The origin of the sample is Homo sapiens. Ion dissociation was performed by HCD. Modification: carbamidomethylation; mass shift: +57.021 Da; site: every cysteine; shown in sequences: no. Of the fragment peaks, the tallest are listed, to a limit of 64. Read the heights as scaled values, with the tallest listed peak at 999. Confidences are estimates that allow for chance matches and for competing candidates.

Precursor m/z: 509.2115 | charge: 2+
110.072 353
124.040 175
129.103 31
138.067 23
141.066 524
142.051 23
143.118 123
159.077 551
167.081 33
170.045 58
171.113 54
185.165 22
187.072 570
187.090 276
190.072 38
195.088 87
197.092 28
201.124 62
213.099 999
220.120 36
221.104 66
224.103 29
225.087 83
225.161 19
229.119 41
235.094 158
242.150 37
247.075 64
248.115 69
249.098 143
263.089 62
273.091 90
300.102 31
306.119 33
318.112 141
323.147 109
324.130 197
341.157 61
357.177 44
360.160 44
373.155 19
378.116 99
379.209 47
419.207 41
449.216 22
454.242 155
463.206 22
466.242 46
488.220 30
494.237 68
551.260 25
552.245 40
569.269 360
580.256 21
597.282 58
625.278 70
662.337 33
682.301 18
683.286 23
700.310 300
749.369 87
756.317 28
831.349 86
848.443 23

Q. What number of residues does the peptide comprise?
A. 9 residues in total.

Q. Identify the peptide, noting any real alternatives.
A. {"GEMMDLQHG": "99%"}

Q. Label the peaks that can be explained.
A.
* 110.072 = imm H
* 159.077 = a2+
* 187.072 = b2+
* 195.088 = y2-H2O+
* 201.124 = internal DL-CO
* 213.099 = y2+
* 229.119 = internal DL
* 235.094 = internal MM-CO
* 242.150 = internal LQ
* 247.075 = internal MD
* 263.089 = internal MM
* 300.102 = b3-H2O+
* 318.112 = b3+
* 323.147 = y3-H2O+
* 324.130 = y3-NH3+
* 341.157 = y3+
* 357.177 = internal DLQ
* 360.160 = internal MDL
* 378.116 = internal MMD
* 379.209 = internal LQH
* 454.242 = y4+
* 488.220 = internal MDLQ
* 494.237 = internal DLQH
* 551.260 = y5-H2O+
* 552.245 = y5-NH3+
* 569.269 = y5+
* 682.301 = y6-H2O+
* 683.286 = y6-NH3+
* 700.310 = y6+
* 831.349 = y7+

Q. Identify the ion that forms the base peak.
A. m/z 213.099 represents y2+, namely the last 2 residues (HG), charge 1+.